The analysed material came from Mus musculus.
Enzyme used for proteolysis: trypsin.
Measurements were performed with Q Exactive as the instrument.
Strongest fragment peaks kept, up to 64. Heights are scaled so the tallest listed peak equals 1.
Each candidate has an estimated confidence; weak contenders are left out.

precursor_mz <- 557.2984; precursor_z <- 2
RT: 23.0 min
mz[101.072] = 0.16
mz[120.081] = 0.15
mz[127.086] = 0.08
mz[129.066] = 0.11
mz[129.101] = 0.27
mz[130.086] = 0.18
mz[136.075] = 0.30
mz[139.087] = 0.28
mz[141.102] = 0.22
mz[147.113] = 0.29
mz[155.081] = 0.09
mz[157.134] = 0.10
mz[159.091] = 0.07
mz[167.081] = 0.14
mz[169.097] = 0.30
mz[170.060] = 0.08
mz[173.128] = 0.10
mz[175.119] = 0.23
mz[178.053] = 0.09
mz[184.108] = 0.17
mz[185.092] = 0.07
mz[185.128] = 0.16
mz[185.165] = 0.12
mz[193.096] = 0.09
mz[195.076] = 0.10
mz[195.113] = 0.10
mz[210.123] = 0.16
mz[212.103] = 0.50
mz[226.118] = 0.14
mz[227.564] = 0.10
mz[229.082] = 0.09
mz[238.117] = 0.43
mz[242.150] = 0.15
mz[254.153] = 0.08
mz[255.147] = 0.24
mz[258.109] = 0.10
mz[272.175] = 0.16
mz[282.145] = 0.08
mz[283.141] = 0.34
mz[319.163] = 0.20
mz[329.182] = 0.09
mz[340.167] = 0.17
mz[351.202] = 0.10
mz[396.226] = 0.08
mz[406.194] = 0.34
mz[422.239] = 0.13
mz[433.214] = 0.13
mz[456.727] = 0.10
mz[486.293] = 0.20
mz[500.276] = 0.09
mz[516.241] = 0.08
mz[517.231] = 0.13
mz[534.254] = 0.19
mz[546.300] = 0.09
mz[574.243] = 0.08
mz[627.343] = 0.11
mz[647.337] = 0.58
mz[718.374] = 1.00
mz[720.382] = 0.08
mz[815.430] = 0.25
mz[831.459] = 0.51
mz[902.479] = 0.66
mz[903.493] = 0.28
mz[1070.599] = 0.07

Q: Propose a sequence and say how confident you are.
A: [+57.0215]-GPALAIQSGDK
Confidence in the match: 0.85
Also possible: none close

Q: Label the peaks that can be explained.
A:
m/z 101.072: immonium Q
m/z 129.101: y1-H2O
m/z 130.086: y1-NH3
m/z 141.102: int(PA-CO)
m/z 147.113: y1
m/z 157.134: int(AL-CO)
m/z 169.097: int(PA)
m/z 184.108: a2
m/z 185.128: int(AL)
m/z 212.103: b2
m/z 242.150: int(IQ)
m/z 255.147: a3
m/z 283.141: b3
m/z 319.163: y3
m/z 329.182: int(IQS)
m/z 396.226: b4
m/z 406.194: y4
m/z 500.276: y10++
m/z 516.241: y5-H2O
m/z 517.231: y5-NH3
m/z 534.254: y5
m/z 647.337: y6
m/z 718.374: y7
m/z 831.459: y8

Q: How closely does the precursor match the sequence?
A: With a calculated m/z of 557.2986, the error comes to -0.3 ppm.